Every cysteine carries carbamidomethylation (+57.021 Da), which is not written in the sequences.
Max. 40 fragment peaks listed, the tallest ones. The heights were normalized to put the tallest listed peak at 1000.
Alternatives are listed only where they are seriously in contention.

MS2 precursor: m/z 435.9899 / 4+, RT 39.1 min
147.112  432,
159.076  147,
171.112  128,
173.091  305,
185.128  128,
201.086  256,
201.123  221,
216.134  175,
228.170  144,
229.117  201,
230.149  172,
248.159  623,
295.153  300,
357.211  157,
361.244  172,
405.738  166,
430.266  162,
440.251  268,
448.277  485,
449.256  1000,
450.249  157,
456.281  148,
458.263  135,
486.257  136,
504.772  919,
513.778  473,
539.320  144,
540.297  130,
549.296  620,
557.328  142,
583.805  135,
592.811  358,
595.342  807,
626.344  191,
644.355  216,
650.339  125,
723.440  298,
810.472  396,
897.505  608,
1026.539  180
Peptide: VKIDTSAESSKFSLTK [secure, 99%]
Elemental formula: C76H129N19O27; Theoretical neutral mass: 1739.9305 Da; Matched intensity: 92%; Bond coverage: 13 of 15
Assignments: {"147.112": "y1", "159.076": "int SA", "173.091": "int AE-CO", "201.086": "int AE", "201.123": "int SL", "216.134": "int SK", "228.170": "b2", "229.117": "int ID", "230.149": "y2-H2O", "248.159": "y2", "357.211": "int KID", "361.244": "y3", "405.738": "y7^2+", "430.266": "y4-H2O", "440.251": "y8-H2O^2+", "448.277": "y4", "449.256": "y8^2+", "456.281": "b4", "458.263": "int KIDT", "504.772": "y9-H2O^2+", "513.778": "y9^2+", "539.320": "b5-H2O", "540.297": "b5-NH3", "549.296": "y10^2+", "557.328": "b5", "583.805": "y11-H2O^2+", "592.811": "y11^2+", "595.342": "y5", "626.344": "b6-H2O", "644.355": "b6", "723.440": "y6", "810.472": "y7", "897.505": "y8", "1026.539": "y9"}

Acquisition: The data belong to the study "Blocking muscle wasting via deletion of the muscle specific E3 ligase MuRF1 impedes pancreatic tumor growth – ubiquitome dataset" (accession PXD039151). This sample is of Mus musculus origin. Conditions of this sample: material: tibialis anterior muscle (pooled); extract: diGly (K-ε-GG) ubiquitin remnant peptide enrichment. Protease: trypsin. The instrument was Orbitrap Fusion Lumos, and the fragmentation method was HCD.